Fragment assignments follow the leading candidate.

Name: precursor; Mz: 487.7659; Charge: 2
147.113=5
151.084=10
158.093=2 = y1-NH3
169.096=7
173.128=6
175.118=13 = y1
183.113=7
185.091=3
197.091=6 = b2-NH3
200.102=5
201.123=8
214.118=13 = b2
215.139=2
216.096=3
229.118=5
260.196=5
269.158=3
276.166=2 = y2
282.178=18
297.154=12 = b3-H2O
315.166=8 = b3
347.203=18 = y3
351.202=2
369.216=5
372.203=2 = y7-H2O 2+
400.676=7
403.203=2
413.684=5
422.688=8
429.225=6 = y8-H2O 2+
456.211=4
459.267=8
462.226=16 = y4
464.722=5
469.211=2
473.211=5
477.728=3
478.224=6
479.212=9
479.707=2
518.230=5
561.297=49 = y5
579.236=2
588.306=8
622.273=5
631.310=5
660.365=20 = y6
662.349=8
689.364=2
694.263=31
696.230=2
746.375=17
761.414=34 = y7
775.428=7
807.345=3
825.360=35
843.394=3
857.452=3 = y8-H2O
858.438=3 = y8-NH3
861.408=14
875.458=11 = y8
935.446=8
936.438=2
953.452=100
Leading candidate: VNTVVDATR
Conf.: 0.99
Modifications: none
Share of listed intensity explained: 34%
Cleavages seen: 8 of 8
Measured neutral mass: 973.517 Da
Residues whose order the peaks leave open: none

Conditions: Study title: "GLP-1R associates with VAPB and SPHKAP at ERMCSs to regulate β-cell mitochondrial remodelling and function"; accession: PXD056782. The sample was sourced from Rattus norvegicus. Conditions of this sample: material: beta cell line (insulinoma cells); extract: anti-FLAG co-immunoprecipitate, on-bead tryptic digest. Digestion protease: trypsin. Instrument: Q Exactive (fragmentation by HCD).